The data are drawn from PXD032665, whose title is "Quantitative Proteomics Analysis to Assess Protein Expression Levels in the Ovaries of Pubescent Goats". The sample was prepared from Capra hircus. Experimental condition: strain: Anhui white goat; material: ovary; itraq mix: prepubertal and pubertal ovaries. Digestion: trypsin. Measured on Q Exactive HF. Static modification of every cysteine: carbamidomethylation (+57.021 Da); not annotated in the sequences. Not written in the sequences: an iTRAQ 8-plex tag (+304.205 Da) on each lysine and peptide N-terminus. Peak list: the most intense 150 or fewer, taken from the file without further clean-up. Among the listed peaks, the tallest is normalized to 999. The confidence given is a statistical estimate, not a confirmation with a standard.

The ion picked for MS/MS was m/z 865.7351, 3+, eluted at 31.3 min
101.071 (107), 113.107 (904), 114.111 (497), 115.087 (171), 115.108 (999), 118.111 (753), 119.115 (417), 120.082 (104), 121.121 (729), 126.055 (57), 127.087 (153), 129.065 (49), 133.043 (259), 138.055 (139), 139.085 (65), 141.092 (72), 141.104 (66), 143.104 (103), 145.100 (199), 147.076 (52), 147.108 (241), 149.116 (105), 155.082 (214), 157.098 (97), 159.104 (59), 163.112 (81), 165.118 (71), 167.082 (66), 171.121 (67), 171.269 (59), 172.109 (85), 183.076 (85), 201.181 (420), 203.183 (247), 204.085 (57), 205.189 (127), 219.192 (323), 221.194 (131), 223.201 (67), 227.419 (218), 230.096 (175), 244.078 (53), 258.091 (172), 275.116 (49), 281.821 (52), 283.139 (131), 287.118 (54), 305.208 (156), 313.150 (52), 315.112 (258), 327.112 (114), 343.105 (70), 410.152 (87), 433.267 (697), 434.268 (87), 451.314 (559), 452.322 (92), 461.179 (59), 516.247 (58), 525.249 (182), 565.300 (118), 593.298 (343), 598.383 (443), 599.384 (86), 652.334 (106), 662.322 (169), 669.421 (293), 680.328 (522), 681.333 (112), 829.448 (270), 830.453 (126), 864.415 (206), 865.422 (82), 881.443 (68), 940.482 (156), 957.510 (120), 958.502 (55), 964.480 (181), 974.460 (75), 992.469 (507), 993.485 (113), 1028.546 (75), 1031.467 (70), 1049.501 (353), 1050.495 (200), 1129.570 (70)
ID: QCSPSQGPCCTAQCAFK [near certain, 99%]
Chemical formula: C92[13C]14H171N31[15N]2O34S4 | Bonds covered: 12 of 16 | Species: Capra hircus | Precursor neutral mass: 2594.183 Da | Residues the ladder does not order: P4-Q6, P8-C10
Fragment matches:
m/z 451.314: y1
m/z 598.383: y2
m/z 669.421: y3
m/z 829.448: y4
m/z 957.510: y5
m/z 1028.546: y6
m/z 565.300: y7(2+)
m/z 433.267: b1
m/z 593.298: b2
m/z 680.328: b3
m/z 992.469: b6
m/z 1049.501: b7
m/z 940.482: y5-17
m/z 662.322: b3-18
m/z 974.460: b6-18
m/z 652.334: a3
m/z 964.480: a6
m/z 127.087: int. GP-28
m/z 155.082: int. GP
m/z 230.096: int. PC-28
m/z 258.091: int. PC
m/z 283.139: int. QGP
m/z 313.150: int. PSQ
m/z 315.112: int. GPC
m/z 461.179: int. CTAQ
m/z 101.071: immonium Q
m/z 133.043: immonium C(cam)
m/z 113.107: tag reporter
m/z 114.111: tag reporter
m/z 115.108: tag reporter
m/z 118.111: tag reporter
m/z 119.115: tag reporter
m/z 121.121: tag reporter
m/z 434.268: b1+i
m/z 452.322: y1+i
m/z 599.384: y2+i
m/z 681.333: b3+i
m/z 830.453: y4+i